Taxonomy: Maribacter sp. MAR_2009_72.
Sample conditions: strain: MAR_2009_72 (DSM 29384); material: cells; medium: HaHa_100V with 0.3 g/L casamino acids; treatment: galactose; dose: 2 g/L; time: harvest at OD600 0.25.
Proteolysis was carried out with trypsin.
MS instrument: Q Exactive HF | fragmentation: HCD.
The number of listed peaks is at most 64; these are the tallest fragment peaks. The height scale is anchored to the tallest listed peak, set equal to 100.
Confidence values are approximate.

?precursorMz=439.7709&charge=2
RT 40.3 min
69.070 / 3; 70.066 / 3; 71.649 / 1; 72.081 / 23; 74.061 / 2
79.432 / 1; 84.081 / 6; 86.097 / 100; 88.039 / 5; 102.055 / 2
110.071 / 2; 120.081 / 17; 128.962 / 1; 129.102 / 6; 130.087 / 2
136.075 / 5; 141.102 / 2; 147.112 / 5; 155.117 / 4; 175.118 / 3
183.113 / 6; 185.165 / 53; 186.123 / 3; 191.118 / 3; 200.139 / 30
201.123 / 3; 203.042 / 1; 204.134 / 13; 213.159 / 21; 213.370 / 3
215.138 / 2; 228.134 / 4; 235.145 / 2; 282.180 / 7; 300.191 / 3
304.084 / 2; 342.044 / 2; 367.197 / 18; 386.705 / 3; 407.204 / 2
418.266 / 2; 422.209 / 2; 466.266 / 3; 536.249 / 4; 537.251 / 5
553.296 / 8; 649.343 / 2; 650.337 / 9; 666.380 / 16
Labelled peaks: 72.081 -> imm(V) | 84.081 -> imm(K-NH3) | 86.097 -> imm(L/I) | 129.102 -> y1-H2O+ | 130.087 -> y1-NH3+ | 136.075 -> imm(Y) | 147.112 -> y1+ | 183.113 -> LS-H2O internal | 185.165 -> a2+ | 186.123 -> y2-H2O+ | 201.123 -> LS internal | 204.134 -> y2+ | 213.159 -> b2+ | 282.180 -> VLS-H2O internal | 300.191 -> VLS internal | 367.197 -> y3+ | 466.266 -> y4+ | 553.296 -> y5+ | 666.380 -> y6+
Suggested sequence: IVLSVYGK, probability 0.99
Modified residues: none
Calculated monoisotopic mass: 877.5273 Da
Explained intensity: 70%
Backbone bonds with an ion: 6 of 7
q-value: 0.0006
Residues the ladder does not order: I1-V2